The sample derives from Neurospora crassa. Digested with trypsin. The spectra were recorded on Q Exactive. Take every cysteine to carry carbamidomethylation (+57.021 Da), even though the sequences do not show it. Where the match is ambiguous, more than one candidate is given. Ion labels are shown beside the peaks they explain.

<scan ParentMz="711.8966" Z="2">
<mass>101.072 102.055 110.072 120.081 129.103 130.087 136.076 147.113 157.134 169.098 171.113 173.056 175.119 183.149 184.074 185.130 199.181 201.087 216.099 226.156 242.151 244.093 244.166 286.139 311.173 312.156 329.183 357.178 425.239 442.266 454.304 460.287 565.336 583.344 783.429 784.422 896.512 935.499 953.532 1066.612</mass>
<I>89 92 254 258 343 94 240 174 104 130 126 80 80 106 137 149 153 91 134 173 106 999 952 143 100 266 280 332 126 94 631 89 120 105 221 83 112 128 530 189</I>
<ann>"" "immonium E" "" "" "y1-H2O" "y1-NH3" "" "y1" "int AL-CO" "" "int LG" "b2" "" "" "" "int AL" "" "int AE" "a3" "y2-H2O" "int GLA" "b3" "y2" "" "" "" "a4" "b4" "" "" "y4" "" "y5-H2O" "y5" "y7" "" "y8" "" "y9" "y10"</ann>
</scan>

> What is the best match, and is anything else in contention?
1. GDALLGLAEEPLPK, probability 0.99

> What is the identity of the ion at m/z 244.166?
m/z 244.166 is assigned as y2, that is, the last 2 residues (PK), charge 1+.

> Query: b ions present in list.
b2, b3 and b4.